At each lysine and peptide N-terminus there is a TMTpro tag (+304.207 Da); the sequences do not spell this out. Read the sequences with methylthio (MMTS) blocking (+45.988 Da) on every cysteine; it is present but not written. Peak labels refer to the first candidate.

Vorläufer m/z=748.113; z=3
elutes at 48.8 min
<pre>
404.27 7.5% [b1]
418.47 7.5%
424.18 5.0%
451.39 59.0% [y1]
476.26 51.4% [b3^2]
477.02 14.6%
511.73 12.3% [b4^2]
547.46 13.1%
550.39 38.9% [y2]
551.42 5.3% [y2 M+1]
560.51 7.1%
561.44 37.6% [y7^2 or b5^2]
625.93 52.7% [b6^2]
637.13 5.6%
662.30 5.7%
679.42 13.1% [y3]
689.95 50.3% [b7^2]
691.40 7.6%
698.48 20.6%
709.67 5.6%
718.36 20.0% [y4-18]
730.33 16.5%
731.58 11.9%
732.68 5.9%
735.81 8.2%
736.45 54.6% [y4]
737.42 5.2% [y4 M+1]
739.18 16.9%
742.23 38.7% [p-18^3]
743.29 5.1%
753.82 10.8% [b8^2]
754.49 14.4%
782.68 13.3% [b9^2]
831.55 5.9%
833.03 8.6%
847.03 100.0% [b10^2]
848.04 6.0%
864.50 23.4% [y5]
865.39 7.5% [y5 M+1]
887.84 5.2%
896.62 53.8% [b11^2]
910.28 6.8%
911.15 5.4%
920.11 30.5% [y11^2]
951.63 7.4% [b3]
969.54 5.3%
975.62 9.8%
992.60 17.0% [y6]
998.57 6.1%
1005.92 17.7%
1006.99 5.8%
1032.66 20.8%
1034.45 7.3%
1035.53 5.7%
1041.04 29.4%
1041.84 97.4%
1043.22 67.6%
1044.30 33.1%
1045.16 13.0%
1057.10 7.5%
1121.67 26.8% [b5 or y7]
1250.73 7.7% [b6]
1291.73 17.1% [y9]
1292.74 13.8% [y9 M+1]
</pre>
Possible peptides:
#1 VKDAVEQQGEVK	0.99
Elemental formula: C80[13C]21H171N19[15N]6O30
Calculated monoisotopic mass: 2241.3150 Da
Matched intensity: 59%
Cleavages seen: 9 of 11
From protein: Cell growth-regulating nucleolar protein (LYAR, Q9NX58)
Organism: Homo sapiens
Neutral mass: 2241.317 Da

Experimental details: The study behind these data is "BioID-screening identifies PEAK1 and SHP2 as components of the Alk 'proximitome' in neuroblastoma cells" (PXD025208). Origin (species): Homo sapiens. The study used BioID proximity labelling to identify proteins near the receptor tyrosine kinase ALK in neuroblastoma cells. Cells expressing inducible ALK-BirA* fusions were stimulated with ALKAL ligands with or without the ALK inhibitor lorlatinib. Biotinylated proteins were pulled down and quantified by TMT multiplexing. Enzymatic digestion was performed using trypsin. How were the spectra acquired? On Orbitrap Fusion Lumos, using CID. Fragment tolerance: 0.5 m/z.